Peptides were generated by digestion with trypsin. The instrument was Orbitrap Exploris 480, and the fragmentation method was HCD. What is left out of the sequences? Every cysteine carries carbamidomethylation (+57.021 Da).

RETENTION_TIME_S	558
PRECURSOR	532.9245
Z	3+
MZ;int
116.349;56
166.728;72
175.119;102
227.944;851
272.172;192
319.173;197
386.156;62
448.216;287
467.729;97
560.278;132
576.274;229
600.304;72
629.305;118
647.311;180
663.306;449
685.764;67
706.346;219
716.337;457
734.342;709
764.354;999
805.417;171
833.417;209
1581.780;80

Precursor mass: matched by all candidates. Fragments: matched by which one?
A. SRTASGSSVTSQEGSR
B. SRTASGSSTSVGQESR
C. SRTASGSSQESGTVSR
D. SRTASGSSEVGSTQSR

(A)
Matches among the b and y ions: 11 for A, 5 for B, 4 for C and 4 for D.

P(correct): 99%
Marked peaks: 175.119 y1 | 319.173 y3 | 448.216 y4 | 467.729 b10++ | 560.278 b6 | 576.274 y5 | 629.305 b7-H2O | 647.311 b7 | 663.306 y6 | 706.346 a8 | 716.337 b8-H2O | 734.342 b8 | 764.354 y7 | 805.417 a9 | 833.417 b9